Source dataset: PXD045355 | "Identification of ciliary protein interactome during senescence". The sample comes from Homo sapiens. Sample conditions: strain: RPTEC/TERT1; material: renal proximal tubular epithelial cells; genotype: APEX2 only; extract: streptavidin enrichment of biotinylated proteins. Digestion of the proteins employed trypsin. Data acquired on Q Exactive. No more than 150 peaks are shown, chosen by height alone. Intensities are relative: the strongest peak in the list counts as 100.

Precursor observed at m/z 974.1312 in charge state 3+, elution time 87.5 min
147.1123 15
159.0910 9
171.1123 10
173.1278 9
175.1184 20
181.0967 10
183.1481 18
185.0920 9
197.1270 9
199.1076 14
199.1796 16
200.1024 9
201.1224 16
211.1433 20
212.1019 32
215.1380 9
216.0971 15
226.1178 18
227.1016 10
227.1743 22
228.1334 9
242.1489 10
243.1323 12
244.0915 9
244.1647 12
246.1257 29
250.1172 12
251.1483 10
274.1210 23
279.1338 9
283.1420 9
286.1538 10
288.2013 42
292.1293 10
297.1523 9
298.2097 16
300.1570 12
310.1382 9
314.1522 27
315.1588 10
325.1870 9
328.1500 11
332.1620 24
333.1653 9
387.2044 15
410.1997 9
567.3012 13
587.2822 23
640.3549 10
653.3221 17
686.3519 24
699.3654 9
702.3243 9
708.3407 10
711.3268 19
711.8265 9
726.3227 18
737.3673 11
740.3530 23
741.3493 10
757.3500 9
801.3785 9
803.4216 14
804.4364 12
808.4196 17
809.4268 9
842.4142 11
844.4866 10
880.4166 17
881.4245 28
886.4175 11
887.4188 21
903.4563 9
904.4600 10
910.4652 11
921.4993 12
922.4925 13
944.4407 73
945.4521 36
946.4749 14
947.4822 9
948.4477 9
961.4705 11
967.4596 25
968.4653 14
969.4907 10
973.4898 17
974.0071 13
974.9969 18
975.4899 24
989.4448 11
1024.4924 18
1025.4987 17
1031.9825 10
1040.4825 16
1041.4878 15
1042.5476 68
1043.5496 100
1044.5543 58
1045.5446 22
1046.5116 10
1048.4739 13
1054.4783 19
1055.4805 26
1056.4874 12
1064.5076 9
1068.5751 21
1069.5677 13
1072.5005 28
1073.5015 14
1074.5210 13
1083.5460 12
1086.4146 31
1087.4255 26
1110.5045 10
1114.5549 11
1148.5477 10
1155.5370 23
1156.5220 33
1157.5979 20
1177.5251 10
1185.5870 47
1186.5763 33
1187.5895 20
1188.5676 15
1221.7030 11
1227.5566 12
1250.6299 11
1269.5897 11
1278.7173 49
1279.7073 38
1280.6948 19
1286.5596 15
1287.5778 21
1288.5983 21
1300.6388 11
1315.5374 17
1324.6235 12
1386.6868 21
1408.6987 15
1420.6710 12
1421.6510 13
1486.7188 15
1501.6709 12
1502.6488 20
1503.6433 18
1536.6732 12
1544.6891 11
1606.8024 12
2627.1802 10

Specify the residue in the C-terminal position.
Arginine, i.e. R.

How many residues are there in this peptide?
26 residues in total.

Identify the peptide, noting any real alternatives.
C[Carbamidomethyl]IIEAVSSAC[Carbamidomethyl]QSQTSILQGFSYSDLR (almost certain)

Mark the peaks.
175.12: y1, 246.13: a2, 274.12: b2, 288.20: y2, 292.13: int GFS, 387.20: b3, 587.28: b5, 653.32: y5, 686.35: b6, 740.35: y6, 887.42: y7, 944.44: y8, 945.45: y8 iso1, 1055.48: y9-NH3, 1056.49: y9-NH3 iso1, 1072.50: y9, 1073.50: y9 iso1, 1185.59: y10

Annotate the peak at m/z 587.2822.
The identity of the m/z 587.2822 peak is b5: the first 5 residues (CIIEA), charge 1+.

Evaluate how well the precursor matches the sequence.
The m/z calculates to 974.1320, so the error is -0.9 ppm.

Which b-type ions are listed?
b2, b3, b5 and b6.